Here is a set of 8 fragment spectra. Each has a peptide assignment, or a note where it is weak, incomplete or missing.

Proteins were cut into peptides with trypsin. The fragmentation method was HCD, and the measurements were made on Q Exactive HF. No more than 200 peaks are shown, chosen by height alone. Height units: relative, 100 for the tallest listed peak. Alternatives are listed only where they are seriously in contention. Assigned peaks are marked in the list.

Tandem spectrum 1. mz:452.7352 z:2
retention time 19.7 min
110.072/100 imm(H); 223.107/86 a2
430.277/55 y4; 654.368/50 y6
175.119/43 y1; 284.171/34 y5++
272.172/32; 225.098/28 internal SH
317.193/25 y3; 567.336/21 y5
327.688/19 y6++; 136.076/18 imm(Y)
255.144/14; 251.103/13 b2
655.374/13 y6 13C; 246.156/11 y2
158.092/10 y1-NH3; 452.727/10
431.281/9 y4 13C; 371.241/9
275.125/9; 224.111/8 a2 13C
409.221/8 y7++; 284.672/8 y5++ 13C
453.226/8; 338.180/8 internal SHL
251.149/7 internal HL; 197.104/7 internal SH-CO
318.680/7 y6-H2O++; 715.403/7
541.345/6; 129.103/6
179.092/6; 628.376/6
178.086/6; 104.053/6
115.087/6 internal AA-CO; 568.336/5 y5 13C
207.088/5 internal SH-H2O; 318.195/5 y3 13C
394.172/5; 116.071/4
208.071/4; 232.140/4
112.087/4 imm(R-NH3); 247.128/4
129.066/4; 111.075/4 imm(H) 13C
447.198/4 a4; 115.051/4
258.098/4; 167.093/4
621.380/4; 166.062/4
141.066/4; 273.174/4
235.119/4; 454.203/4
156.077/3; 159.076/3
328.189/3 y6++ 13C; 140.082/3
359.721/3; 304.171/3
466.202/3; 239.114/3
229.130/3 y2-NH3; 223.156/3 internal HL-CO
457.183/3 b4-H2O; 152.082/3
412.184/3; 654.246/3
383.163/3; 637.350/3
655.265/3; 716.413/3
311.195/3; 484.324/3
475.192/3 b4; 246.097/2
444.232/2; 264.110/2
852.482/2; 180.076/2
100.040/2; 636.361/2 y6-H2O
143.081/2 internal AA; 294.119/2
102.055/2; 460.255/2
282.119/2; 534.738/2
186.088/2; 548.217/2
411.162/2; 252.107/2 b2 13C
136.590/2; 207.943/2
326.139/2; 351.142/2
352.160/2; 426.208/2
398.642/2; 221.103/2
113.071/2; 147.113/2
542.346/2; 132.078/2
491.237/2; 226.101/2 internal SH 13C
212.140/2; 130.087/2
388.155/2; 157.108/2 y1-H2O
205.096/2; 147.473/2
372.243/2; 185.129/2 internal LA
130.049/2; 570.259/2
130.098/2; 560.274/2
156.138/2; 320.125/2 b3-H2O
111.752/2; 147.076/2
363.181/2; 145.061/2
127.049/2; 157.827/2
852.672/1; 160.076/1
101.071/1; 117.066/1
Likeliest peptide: SYSHLAAR
Chance of being right: 0.99
Modifications: none
Calculated monoisotopic mass: 903.4563 Da
Neutral mass: 903.456 Da
Peptide ends: one end was not made by the enzyme

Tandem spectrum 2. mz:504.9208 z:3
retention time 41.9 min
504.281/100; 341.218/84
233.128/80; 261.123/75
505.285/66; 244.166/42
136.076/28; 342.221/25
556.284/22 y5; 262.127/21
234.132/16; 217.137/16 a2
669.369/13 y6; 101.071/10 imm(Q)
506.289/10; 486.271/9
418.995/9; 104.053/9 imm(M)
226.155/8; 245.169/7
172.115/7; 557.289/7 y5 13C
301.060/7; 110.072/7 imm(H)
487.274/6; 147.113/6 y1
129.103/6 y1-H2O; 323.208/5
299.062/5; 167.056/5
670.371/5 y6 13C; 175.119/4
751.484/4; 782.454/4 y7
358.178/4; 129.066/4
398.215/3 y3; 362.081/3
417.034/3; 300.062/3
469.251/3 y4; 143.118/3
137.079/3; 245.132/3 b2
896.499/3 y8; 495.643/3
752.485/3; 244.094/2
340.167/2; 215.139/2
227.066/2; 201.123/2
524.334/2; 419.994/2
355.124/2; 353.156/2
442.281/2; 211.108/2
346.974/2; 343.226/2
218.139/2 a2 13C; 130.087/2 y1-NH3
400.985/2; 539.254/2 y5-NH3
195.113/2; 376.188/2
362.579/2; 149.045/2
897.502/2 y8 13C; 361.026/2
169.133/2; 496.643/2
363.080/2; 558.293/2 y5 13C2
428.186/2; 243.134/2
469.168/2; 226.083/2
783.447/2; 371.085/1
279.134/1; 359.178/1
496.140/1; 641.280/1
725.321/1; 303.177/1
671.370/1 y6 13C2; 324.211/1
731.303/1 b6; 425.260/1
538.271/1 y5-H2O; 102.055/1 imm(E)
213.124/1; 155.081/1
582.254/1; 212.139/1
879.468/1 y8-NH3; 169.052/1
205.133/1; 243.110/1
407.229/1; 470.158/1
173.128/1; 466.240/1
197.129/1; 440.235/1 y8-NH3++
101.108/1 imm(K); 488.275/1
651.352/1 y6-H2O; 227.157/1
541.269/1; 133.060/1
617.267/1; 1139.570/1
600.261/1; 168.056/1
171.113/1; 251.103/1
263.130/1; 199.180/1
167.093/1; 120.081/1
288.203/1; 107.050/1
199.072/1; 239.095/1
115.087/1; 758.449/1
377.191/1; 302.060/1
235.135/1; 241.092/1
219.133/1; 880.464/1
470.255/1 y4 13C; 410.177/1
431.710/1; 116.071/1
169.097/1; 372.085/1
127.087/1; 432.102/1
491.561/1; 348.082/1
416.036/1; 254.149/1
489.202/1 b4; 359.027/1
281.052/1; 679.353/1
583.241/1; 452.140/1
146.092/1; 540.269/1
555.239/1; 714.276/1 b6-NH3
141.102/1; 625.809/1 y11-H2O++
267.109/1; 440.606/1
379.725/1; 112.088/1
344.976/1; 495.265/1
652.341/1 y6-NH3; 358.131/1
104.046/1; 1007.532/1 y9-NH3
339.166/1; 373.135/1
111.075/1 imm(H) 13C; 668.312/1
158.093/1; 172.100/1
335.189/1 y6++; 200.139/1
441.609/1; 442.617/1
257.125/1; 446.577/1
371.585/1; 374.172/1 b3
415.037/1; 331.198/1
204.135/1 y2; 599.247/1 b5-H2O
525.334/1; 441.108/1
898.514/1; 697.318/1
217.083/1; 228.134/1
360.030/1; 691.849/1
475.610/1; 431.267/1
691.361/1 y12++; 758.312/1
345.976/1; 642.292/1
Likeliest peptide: MLEDQNLISAH(+57.02)GK
Chance of being right: 0.75
Neutral mass: 1511.741 Da

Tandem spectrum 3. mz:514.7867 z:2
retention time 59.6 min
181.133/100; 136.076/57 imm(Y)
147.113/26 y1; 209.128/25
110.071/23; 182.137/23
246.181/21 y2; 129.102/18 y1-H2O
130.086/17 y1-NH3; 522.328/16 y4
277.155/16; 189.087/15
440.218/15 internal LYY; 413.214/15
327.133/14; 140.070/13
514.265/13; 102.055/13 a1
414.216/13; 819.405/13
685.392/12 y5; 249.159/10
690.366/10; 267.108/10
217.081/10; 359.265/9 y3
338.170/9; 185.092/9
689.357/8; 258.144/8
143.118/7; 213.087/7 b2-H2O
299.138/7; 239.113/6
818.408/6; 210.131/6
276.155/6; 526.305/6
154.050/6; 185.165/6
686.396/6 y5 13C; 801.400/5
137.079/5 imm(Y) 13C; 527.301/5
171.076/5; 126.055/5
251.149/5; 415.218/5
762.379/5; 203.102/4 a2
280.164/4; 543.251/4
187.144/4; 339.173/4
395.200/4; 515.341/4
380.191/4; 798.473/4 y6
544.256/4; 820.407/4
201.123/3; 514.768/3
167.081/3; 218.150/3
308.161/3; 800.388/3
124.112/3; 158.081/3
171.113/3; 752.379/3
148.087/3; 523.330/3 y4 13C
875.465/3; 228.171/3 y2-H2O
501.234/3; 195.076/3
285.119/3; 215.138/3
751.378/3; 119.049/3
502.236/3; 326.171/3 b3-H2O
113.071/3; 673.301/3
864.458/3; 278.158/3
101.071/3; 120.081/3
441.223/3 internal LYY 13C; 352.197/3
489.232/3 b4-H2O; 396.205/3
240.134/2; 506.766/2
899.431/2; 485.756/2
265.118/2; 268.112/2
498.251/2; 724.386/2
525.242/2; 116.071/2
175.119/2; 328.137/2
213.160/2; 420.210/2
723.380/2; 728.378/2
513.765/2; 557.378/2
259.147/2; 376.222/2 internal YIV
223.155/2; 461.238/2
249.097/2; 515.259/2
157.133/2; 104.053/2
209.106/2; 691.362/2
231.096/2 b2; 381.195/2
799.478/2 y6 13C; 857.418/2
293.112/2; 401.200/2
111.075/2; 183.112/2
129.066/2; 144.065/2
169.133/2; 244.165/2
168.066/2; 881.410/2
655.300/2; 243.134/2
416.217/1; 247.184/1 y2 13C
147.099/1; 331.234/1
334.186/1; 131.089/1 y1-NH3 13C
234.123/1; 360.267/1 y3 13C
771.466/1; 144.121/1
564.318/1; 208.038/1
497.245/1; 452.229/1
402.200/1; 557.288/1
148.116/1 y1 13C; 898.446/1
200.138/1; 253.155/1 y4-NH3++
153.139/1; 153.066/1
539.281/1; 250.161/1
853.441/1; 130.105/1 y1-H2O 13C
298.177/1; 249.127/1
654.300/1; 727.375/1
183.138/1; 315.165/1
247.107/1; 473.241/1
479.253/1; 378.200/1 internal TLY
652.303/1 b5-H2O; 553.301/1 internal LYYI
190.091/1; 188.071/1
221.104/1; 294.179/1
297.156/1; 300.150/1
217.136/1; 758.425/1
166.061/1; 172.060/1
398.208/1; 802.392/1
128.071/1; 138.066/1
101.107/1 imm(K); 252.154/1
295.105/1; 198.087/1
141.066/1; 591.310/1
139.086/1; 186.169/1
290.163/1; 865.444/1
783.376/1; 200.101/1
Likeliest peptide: ETLYYIVK
Chance of being right: 0.99
Modifications: none
Calculated monoisotopic mass: 1027.5590 Da
Neutral mass: 1027.559 Da
Peptide ends: one end was not made by the enzyme

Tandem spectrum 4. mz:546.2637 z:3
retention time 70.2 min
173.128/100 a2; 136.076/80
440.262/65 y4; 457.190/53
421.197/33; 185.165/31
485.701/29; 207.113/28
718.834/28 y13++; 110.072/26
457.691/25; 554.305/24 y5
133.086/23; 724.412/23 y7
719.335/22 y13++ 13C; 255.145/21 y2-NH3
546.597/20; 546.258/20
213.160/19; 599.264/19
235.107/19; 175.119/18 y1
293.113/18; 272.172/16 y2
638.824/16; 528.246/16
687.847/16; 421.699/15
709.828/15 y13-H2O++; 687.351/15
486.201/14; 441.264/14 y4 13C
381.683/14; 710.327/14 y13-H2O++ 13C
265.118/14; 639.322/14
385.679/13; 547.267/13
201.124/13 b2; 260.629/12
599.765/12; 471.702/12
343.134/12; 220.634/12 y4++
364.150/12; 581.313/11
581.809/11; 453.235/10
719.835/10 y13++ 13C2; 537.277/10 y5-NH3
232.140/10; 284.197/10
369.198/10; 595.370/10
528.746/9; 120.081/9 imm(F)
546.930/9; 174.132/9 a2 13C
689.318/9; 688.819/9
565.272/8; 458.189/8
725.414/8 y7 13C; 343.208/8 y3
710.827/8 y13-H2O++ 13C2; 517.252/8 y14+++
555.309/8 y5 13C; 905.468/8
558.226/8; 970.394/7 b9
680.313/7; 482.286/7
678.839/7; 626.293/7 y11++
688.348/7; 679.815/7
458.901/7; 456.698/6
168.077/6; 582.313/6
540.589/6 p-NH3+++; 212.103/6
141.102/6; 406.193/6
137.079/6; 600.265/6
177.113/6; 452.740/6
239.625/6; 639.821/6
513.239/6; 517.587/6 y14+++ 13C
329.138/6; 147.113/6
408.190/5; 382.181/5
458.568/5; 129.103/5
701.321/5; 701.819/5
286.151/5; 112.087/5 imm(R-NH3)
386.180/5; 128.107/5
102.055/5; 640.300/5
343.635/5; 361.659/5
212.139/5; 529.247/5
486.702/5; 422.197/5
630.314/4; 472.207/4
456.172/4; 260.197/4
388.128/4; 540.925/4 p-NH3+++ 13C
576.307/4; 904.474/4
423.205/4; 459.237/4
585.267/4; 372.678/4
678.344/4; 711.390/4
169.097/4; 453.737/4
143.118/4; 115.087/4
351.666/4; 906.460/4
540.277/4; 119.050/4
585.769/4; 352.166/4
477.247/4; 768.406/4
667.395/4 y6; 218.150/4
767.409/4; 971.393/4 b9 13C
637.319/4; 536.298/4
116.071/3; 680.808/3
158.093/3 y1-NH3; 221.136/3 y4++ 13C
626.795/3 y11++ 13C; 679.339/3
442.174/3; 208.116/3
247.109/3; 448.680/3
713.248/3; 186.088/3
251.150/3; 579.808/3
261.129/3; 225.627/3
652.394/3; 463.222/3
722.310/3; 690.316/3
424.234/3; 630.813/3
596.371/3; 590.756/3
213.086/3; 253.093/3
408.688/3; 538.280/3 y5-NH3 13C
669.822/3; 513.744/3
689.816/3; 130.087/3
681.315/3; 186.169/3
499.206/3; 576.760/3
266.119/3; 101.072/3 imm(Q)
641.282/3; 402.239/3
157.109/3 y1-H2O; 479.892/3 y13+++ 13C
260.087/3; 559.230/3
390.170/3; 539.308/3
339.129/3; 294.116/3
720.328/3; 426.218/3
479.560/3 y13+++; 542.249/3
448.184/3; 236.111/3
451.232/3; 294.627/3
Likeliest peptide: SLGQFNLDGINPAPR and a calcium ion in place of two protons (+37.947 Da), position not fixed by the fragments
Chance of being right: 0.90
Neutral mass: 1635.769 Da

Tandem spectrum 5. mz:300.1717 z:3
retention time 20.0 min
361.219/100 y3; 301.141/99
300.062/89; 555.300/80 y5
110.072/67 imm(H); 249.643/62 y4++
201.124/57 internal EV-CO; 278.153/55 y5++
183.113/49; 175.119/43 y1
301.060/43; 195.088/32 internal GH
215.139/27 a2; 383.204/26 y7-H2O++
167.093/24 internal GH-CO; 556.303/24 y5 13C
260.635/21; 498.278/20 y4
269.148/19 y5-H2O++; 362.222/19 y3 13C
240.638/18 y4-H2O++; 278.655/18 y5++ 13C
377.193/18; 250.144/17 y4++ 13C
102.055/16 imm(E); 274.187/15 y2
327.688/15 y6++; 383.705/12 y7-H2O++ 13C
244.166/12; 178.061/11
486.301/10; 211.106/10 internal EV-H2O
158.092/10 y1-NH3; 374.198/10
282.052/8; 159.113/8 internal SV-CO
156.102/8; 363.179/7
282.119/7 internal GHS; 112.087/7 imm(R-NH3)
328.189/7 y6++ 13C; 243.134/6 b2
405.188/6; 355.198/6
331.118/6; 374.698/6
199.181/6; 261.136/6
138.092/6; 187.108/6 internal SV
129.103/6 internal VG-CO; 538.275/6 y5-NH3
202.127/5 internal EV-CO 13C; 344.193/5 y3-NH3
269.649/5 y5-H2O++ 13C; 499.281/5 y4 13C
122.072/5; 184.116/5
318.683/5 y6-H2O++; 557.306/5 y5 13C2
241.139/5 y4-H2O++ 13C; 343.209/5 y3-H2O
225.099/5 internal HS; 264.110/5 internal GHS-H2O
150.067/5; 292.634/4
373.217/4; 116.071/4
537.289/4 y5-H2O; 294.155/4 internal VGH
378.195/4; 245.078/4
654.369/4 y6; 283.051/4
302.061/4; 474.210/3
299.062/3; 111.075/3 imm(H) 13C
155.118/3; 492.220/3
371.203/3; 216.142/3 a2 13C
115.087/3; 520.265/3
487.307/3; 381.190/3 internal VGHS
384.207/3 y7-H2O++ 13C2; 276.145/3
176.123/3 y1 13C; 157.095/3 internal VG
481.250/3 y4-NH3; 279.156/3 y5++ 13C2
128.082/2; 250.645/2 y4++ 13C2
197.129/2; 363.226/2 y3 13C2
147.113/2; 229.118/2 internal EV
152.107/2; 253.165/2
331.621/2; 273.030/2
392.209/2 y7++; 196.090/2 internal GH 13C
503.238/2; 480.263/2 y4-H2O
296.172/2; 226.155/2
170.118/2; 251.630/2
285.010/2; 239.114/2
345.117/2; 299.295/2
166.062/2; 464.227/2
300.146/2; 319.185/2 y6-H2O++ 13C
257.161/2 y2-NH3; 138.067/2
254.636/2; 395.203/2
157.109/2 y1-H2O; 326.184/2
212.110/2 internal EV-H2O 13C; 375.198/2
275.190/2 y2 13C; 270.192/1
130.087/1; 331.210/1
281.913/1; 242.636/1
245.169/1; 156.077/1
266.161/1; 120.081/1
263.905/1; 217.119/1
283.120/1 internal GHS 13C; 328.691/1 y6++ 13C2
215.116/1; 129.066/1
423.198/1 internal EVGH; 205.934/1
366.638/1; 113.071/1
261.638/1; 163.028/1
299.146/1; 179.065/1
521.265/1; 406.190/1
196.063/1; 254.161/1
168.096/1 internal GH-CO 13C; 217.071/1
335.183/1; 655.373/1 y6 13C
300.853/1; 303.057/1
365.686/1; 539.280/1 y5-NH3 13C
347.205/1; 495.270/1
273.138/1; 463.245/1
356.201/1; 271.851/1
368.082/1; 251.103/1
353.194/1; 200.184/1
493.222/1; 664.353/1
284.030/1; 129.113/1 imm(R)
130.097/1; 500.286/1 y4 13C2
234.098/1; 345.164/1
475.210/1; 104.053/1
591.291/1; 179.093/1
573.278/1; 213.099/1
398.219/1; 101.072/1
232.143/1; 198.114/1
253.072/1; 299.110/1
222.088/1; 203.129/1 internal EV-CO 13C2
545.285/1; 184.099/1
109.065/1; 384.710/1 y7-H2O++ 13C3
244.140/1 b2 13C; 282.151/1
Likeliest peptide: LEVGHSVR via the M+2 peak
Chance of being right: 0.99
Modifications: none
Calculated monoisotopic mass: 895.4876 Da
Neutral mass: 897.493 Da (M+2 peak)

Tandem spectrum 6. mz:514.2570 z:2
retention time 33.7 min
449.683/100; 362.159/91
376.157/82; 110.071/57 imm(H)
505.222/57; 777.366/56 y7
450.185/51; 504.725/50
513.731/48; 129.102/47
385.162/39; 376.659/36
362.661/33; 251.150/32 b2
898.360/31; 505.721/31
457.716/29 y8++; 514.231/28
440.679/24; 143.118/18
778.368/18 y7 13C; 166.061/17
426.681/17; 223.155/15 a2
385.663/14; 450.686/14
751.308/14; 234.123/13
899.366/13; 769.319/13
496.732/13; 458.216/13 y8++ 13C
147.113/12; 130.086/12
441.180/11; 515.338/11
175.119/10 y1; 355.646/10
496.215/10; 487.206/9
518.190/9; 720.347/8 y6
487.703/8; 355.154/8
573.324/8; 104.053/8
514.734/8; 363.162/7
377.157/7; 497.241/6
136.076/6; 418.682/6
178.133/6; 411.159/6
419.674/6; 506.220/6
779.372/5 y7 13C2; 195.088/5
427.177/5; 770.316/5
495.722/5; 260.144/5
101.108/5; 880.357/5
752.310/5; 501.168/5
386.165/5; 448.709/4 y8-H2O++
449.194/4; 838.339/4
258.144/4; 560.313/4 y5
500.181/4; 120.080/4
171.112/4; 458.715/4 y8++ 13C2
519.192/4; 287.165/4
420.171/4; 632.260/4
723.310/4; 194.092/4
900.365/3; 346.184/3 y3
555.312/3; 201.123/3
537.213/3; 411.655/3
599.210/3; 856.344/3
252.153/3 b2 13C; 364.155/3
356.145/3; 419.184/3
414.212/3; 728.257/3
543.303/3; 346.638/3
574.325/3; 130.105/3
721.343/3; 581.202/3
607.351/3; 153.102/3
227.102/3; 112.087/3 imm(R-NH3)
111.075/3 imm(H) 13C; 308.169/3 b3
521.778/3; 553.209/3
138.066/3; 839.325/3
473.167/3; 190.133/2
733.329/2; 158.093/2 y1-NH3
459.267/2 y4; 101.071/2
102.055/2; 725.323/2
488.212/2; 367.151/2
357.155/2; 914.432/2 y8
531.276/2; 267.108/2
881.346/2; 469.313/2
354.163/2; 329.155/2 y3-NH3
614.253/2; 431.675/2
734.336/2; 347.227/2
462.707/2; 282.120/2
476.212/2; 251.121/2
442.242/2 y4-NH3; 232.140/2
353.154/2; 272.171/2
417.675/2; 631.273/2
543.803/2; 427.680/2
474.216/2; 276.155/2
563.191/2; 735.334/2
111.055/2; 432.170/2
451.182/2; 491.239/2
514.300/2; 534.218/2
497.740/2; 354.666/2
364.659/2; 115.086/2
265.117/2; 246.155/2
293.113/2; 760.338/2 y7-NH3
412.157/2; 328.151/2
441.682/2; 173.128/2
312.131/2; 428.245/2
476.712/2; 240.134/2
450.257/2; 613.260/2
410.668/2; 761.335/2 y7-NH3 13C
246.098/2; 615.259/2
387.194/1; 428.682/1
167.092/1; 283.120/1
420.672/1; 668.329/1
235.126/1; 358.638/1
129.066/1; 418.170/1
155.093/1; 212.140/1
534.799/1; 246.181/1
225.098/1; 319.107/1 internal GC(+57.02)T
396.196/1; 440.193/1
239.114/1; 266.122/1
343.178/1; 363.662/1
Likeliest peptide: LHGC(+57.02)TIGNR
Chance of being right: 0.99
Modifications: carbamidomethylation on C4
Calculated monoisotopic mass: 1026.5029 Da
Neutral mass: 1026.499 Da
Peptide ends: one end was not made by the enzyme

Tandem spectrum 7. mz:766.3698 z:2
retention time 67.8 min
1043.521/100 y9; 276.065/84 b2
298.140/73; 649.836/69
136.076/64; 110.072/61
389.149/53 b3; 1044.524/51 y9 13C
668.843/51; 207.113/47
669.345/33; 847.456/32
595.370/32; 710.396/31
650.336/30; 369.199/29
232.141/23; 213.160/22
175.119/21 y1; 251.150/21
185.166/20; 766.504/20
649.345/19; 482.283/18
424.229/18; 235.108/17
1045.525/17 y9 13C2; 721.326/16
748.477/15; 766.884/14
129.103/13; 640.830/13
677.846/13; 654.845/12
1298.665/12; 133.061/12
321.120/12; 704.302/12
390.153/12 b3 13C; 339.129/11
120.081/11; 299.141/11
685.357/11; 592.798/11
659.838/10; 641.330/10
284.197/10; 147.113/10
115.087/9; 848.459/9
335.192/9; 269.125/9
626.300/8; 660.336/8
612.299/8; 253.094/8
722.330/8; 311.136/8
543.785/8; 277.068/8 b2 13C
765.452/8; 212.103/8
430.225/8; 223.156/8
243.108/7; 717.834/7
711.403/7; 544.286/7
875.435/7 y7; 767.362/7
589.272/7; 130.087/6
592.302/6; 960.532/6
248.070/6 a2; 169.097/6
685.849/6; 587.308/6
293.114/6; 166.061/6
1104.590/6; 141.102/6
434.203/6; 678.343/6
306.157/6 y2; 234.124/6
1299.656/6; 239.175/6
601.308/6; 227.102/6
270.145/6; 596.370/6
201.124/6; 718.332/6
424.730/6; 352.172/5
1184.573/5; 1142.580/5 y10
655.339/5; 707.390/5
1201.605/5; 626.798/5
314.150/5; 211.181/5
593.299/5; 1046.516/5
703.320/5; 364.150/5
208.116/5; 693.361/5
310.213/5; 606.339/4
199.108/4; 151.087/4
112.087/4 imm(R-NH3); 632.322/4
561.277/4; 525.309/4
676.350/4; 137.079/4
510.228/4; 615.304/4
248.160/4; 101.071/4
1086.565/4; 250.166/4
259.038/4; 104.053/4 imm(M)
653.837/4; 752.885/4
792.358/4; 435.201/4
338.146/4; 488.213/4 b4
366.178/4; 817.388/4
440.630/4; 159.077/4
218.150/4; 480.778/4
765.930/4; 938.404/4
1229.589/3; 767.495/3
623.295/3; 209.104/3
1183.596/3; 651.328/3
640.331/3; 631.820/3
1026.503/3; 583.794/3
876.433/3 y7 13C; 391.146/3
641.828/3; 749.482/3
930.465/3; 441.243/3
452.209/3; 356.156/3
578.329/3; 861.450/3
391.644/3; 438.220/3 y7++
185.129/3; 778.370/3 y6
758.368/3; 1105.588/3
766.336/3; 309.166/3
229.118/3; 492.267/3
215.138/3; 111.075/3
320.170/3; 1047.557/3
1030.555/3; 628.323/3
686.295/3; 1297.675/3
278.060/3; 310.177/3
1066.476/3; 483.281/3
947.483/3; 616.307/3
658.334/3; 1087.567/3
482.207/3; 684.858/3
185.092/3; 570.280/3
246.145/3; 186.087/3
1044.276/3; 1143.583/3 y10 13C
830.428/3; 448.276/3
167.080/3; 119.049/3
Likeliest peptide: DC(+57.02)LVPAPTIEEMR via the M+1 peak
Chance of being right: 0.99
Modifications: carbamidomethylation on C2
Calculated monoisotopic mass: 1529.7218 Da
Neutral mass: 1530.725 Da (M+1 peak)

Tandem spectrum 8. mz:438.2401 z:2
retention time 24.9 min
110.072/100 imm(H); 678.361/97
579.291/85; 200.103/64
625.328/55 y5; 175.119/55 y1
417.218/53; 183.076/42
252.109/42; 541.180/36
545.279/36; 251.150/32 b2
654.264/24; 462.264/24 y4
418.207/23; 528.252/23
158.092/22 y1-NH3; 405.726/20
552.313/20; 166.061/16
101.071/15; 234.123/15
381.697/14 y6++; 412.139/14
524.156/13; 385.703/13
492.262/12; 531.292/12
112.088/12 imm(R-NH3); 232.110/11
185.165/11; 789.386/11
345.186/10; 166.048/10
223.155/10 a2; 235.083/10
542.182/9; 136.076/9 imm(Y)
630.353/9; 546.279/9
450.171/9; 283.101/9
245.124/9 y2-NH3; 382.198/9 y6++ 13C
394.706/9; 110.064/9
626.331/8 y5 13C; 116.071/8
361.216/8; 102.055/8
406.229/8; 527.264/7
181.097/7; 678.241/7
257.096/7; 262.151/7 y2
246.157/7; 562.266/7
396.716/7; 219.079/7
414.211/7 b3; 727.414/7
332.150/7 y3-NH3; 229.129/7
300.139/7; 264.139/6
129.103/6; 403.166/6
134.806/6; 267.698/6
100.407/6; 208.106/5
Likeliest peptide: LHYLSSR
Chance of being right: 0.95
Modifications: none
Calculated monoisotopic mass: 874.4661 Da
Neutral mass: 874.466 Da